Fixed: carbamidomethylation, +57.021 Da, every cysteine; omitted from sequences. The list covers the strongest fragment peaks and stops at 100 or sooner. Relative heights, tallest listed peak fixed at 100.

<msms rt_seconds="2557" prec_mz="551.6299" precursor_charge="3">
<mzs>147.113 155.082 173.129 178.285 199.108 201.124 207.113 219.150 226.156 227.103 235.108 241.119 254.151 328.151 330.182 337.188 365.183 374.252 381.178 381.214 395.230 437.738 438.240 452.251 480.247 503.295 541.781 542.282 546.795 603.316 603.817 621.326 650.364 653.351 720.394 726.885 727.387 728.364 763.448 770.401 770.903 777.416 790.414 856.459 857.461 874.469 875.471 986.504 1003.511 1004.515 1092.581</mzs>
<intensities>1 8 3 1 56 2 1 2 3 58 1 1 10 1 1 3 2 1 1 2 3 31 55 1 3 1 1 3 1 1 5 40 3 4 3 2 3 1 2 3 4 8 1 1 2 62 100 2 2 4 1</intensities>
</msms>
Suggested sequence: LSFVNSNQLFEARK
Certainty: secure, 99%
Chemical formula: C74H117N21O22
Theoretical neutral mass: 1651.8682 Da
Explained intensity: 8%
Backbone bonds with an ion: 10 of 13
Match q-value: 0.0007
Measured neutral mass: 1651.868 Da
Order not shown by the fragments: S6-Q8, A12-R13
Fragment assignments:
147.113  y1
173.129  a2
201.124  b2
330.182  b3-H2O
374.252  y3
503.295  y4
546.795  y9^2+
603.817  y10^2+
650.364  y5
653.351  y11^2+
726.885  y12^2+
727.387  y12^2+ isotope
763.448  y6
770.401  y13^2+
770.903  y13^2+ isotope
986.504  b9-NH3
1092.581  y9

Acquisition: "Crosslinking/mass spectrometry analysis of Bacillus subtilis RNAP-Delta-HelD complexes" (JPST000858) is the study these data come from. Conditions of this sample: organism: Bacillus subtilis; material: purified RNA polymerase complex; genotype: RNAP from helD and rpoE (delta) deletion strain; treatment: HelD added; extract: SEC-enriched crosslinked peptides; fraction: SEC fraction 9. Protease: trypsin. The mass spectrometer used for acquisition was Orbitrap Fusion Lumos.